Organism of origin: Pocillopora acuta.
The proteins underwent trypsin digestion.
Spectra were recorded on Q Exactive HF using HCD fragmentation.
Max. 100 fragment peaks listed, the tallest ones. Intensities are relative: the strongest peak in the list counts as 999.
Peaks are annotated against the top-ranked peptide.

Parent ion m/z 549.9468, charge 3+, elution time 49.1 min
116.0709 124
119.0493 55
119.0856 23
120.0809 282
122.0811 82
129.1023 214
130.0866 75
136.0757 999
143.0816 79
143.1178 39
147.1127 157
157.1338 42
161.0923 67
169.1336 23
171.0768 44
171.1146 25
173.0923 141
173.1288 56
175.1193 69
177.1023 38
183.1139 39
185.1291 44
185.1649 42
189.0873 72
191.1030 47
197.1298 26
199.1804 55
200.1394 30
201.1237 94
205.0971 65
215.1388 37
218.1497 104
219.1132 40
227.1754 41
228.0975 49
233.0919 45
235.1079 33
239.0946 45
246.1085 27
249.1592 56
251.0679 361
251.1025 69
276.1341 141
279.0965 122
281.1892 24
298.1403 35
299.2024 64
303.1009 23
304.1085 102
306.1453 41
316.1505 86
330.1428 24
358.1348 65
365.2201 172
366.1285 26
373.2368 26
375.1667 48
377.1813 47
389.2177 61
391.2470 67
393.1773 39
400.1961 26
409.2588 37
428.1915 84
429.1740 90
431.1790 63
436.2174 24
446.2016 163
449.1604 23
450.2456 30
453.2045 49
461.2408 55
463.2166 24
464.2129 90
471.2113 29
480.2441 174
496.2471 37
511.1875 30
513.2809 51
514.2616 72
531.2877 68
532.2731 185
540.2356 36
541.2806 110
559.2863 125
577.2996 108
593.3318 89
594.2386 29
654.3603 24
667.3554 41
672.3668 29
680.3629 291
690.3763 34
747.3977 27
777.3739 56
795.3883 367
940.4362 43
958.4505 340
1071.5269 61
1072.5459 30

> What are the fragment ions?
y1+ at 147.1127, y2+ at 218.1497, y3+ at 365.2201, y3++ at 183.1139, y4+ at 480.2441, y5+ at 593.3318, y6+ at 680.3629, y7+ at 795.3883, y8+ at 958.4505, y9+ at 1071.5269, b2+ at 189.0873, b3+ at 246.1085, b4+ at 393.1773, b5+ at 464.2129, b6+ at 577.2996, b7+ at 690.3763, y1-H2O+ at 129.1023, y1-NH3+ at 130.0866, y2-H2O+ at 200.1394, y2-NH3+ at 201.1237, y4-NH3+ at 463.2166, y7-H2O+ at 777.3739, y8-H2O+ at 940.4362, y8-NH3++ at 471.2113, b2-H2O+ at 171.0768, b3-H2O+ at 228.0975, b4-H2O+ at 375.1667, b5-H2O+ at 446.2016, b6-H2O+ at 559.2863, b7-H2O+ at 672.3668, a2+ at 161.0923, a5+ at 436.2174, internal-AL-CO at 157.1338, internal-GF-CO at 177.1023, internal-AL at 185.1291, internal-LI-CO at 199.1804, internal-GF at 205.0971, internal-FA at 219.1132, internal-LI at 227.1754, internal-YD-CO at 251.1025, internal-GFA at 276.1341, internal-YD at 279.0965, internal-DSL-H2O at 298.1403, internal-TGF at 306.1453, internal-DSL at 316.1505, internal-YDS at 366.1285, internal-TGFA at 377.1813, internal-GFAL at 389.2177, internal-DSLD at 431.1790, immonium F at 120.0809, immonium Y at 136.0757

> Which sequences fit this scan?
STGFALIYDSLDFAK
Certainty: high, 99%

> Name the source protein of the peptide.
40S ribosomal protein S24 (pdam_00007948, A0A3M6UFV7, Pocillopora damicornis), residues 70 to 84 (other genes whose proteins hold it: 1).

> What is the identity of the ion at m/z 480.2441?
Ion y4+ is the peak at m/z 480.2441: the last 4 residues (DFAK), charge 1+.